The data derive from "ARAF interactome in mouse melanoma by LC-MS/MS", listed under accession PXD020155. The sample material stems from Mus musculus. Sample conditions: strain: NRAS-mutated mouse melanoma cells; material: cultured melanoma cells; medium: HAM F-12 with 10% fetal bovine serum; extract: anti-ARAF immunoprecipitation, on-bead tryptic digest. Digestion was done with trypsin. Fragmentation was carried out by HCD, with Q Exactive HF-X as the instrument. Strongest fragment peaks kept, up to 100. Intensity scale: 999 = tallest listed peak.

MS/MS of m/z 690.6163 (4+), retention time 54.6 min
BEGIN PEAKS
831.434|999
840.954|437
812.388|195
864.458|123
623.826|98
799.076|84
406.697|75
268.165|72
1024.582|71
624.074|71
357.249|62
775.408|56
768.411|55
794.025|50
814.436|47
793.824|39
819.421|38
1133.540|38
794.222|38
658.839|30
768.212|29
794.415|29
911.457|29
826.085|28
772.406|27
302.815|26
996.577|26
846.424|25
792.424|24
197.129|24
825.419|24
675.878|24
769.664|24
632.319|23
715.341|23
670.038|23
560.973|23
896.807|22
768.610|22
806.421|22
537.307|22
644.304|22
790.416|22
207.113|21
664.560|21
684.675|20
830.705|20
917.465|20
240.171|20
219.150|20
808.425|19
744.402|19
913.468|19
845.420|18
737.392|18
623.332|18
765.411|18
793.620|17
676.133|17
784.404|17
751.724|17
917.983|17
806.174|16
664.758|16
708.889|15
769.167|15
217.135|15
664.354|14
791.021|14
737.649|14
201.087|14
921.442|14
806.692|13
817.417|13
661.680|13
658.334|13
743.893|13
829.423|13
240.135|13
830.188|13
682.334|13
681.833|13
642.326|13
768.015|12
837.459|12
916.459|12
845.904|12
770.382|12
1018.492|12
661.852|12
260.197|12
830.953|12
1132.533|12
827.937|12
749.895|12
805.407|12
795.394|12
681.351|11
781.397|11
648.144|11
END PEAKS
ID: APVPAAATREDPPAVAGDRDALLAATSR
Confidence: fairly confident, 90%
Competing matches: none
Mods: none
Chemical formula: C117H195N37O40
Intensity explained: 54%
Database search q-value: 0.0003
Protein: La ribonucleoprotein 1B (Larp1b, F6U5V1)
Order taken from the database: A7-R9, E10-D11, A14-V15, G17-D18, R19-R28
Peaks accounted for: 831.434 y25(3+); 840.954 y17(2+); 864.458 y26(3+); 623.826 y25(4+); 799.076 y24(3+); 268.165 b3; 624.074 y25(4+) iso1; 775.408 y23(3+); 658.839 y13(2+); 792.424 y16(2+); 197.129 int PV; 560.973 y17(3+); 896.807 y27(3+); 537.307 y10(2+); 240.171 a3; 744.402 y15(2+) iso1; 913.468 b19-17(2+); 623.332 y12(2+); 751.724 y22(3+); 743.893 y15(2+); 240.135 int PAA; 642.326 y19(3+)